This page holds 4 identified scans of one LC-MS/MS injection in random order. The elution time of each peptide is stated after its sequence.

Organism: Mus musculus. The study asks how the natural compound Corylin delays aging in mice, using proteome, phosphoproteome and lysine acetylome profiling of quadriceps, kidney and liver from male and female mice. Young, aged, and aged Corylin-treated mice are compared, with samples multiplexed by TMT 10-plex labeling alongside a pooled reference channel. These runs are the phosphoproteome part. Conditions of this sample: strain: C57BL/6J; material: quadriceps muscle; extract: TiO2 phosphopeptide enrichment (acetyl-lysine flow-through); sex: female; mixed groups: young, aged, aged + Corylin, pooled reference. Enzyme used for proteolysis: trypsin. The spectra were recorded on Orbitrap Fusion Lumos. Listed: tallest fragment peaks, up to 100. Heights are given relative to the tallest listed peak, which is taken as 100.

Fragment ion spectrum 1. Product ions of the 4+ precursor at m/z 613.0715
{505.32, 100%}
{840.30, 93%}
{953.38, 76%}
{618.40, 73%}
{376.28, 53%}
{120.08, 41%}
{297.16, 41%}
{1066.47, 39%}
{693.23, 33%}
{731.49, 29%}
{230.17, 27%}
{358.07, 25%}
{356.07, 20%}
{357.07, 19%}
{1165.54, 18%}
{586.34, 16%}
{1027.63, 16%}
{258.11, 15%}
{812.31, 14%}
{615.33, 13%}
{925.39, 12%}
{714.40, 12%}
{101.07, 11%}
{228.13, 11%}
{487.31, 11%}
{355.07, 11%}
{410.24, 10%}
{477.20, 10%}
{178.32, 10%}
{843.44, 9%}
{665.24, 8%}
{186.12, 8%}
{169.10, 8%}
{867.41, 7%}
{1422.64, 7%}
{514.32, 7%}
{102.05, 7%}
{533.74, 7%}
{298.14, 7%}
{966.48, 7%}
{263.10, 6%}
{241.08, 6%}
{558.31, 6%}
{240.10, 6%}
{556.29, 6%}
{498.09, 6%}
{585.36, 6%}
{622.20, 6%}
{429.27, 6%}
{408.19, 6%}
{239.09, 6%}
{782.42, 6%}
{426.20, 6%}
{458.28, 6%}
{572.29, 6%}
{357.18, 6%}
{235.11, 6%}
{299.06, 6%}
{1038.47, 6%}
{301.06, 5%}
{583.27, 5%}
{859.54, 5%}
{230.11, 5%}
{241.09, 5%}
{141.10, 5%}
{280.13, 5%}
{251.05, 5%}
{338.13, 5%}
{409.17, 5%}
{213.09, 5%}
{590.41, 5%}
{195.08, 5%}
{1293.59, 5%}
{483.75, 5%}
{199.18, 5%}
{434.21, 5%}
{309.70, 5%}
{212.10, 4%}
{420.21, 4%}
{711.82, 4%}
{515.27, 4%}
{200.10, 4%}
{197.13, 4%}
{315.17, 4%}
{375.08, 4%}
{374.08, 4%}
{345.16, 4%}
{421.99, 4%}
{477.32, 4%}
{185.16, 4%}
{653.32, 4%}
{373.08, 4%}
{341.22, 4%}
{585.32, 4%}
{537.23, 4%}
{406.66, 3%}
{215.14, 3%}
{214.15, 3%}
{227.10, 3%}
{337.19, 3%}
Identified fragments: 376.28: y1 +K(+229.16) | 505.32: y2 +E | 618.40: y3 +I | 309.70: y3++ | 731.49: y4 +I | 859.54: y5 +Q | 1027.63: y7 +PA | 514.32: y7++ | 622.20: b2 +(+229.16)-C(+45.99)Y(+79.97) | 693.23: b3 +A | 840.30: b4 +F | 953.38: b5 +L | 1066.47: b6 +L | 1165.54: b7 +V | 1293.59: b8 +Q | 1422.64: b9 +E | 487.31: y2-H2O | 665.24: a3 | 812.31: a4 | 925.39: a5 | 1038.47: a6 | 141.10: internal PA-CO | 169.10: internal PA | 200.10: internal AQ | 227.10: internal EP | 228.13: internal VQ | 230.11: internal QE-CO | 240.10: internal QE-H2O | 258.11: internal QE | 280.13: internal EPA-H2O | 297.16: internal PAQ | 298.14: internal EPA | 341.22: internal LVQ | 357.18: internal VQE | 410.24: internal PAQI | 426.20: internal QEPA | 101.07: Imm-Q | 102.05: Imm-E | 120.08: Imm-F | 230.17: whole tag
Sequence: (+229.16)-C(+45.99)Y(+79.97)AFLLVQEPAQIIEK(+229.16)
Probability: 99%
tR = 83.2 min

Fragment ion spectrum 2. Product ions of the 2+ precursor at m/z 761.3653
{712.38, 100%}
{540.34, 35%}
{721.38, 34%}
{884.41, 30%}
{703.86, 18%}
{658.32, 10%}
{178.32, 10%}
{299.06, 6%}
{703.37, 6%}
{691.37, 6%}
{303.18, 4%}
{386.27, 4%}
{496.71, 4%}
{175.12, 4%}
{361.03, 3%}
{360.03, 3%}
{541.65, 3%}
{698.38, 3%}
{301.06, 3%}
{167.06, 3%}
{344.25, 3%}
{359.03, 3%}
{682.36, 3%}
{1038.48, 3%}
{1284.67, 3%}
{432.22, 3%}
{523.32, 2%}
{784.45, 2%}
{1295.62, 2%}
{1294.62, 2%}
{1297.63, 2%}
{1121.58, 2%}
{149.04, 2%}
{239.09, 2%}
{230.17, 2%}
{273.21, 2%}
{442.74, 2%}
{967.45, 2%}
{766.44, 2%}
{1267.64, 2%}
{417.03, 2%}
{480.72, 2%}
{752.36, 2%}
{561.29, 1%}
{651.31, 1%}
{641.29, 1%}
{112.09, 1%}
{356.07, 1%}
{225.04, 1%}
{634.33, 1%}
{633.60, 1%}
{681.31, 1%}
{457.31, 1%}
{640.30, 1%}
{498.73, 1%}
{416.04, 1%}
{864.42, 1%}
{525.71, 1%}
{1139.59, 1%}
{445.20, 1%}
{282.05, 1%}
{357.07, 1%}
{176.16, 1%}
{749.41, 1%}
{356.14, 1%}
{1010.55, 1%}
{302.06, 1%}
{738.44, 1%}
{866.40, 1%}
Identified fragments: 175.12: y1 +R | 303.18: y3 +AG | 432.22: y4 +E | 658.32: y6 +PE | 884.41: y8 +PE | 386.27: b1 +(+229.16)-R | 457.31: b2 +A | 864.42: b5 +T(+79.97)PE | 640.30: y6-H2O | 641.29: y6-NH3 | 866.40: y8-H2O | 967.45: y9-H3PO4 | 1038.48: y10-H3PO4 | 540.34: b3-H3PO4 | 766.44: b5-H3PO4 | 1121.58: b8-H3PO4 | 561.29: b8-H3PO4++ | 712.38: p-H3PO4++ | 752.36: p-H2O++ | 356.14: internal EPE | 112.09: Imm-R-NH3 | 230.17: whole tag
Sequence: (+229.16)-RAT(+79.97)PEPEEAGR
Probability: 99%
tR = 13.9 min

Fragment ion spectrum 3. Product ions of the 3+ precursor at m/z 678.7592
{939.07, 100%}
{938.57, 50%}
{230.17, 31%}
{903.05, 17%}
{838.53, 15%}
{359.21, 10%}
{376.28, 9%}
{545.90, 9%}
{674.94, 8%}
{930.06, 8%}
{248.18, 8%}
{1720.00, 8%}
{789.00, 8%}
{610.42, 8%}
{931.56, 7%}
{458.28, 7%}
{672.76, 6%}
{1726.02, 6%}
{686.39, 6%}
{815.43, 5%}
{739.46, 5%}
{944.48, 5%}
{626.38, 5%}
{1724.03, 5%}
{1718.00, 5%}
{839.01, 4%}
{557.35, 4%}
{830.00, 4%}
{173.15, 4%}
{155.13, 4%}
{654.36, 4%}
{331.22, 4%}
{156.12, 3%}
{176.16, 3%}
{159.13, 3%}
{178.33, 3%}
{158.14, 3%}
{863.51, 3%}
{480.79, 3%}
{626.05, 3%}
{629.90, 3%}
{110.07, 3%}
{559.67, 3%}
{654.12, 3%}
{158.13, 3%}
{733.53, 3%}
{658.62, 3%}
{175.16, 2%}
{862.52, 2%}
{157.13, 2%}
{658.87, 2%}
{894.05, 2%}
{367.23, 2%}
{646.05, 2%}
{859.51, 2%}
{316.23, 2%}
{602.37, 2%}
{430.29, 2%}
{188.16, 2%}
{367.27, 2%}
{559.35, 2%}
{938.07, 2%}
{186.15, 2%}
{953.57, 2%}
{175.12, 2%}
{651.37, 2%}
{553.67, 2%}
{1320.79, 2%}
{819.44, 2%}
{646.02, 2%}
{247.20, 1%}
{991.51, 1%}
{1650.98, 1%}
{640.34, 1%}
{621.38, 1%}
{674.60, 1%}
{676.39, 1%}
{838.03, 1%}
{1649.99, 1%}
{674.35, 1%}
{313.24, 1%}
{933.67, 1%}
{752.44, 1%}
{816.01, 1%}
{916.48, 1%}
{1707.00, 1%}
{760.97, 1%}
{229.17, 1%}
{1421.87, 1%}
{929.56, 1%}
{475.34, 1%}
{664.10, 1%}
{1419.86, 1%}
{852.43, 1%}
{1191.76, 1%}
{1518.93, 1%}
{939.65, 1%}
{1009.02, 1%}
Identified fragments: 376.28: y1 +K(+229.16) | 733.53: y2 +K(+229.16) | 367.27: y2++ | 545.90: y3++ +K(+229.16) | 610.42: y4++ +E | 674.94: y5++ +E | 739.46: y6++ +E | 789.00: y7++ +V | 838.53: y8++ +V | 559.35: y8+++ | 359.21: b1 +(+229.16)-E | 458.28: b2 +V | 557.35: b3 +V | 686.39: b4 +E | 815.43: b5 +E | 944.48: b6 +E | 651.37: b7++ +K(+229.16) | 830.00: b8++ +K(+229.16) | 331.22: a1 | 430.29: a2 | 916.48: a6 | 672.76: p-H2O+++ | 230.17: whole tag
Sequence: (+229.16)-EVVEEEK(+229.16)K(+229.16)K(+229.16)
Probability: 99%
tR = 30.7 min

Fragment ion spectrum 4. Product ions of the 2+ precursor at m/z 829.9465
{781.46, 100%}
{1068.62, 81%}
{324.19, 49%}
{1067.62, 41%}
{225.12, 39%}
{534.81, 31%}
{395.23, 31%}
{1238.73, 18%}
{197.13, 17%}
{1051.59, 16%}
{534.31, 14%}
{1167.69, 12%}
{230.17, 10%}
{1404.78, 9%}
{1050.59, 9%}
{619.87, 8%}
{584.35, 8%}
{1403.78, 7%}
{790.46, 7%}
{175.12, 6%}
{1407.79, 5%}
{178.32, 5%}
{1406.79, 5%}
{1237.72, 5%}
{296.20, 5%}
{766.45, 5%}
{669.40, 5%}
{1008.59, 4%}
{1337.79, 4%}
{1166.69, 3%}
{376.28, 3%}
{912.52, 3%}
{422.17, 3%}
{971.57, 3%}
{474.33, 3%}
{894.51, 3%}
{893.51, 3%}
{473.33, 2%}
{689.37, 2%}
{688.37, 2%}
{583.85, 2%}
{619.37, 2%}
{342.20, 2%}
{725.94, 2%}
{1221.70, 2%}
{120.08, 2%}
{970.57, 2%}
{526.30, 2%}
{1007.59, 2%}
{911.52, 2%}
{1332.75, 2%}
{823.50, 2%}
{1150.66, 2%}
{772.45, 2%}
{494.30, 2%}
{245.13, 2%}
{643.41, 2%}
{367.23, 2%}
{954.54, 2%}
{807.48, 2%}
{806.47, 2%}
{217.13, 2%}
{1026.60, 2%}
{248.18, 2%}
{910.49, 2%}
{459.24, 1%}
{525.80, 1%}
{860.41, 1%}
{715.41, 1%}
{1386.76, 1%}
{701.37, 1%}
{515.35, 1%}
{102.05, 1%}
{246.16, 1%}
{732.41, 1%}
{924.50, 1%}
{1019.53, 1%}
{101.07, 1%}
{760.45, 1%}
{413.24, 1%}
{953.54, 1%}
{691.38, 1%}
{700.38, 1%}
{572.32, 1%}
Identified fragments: 175.12: y1 +R | 823.50: y4 +YQK(+229.16) | 970.57: y5 +F | 1067.62: y6 +P | 534.31: y6++ | 1166.69: y7 +V | 583.85: y7++ | 1237.72: y8 +A | 619.37: y8++ | 422.17: b3 +(+42.01)-S(+79.97)LV | 515.35: y2-NH3 | 643.41: y3-NH3 | 806.47: y4-NH3 | 953.54: y5-NH3 | 1050.59: y6-NH3 | 525.80: y6-NH3++ | 225.12: b2-H3PO4 | 324.19: b3-H3PO4 | 395.23: b4-H3PO4 | 494.30: b5-H3PO4 | 367.23: internal VAVP | 893.51: internal PFYQK(+229.16) | 101.07: Imm-Q | 120.08: Imm-F | 230.17: whole tag | 807.48: y4-NH3 iso1 | 894.51: internal PFYQK(+229.16) iso1
Sequence: (+42.01)-S(+79.97)LVAVPFYQK(+229.16)R
Probability: 99%
tR = 63.8 min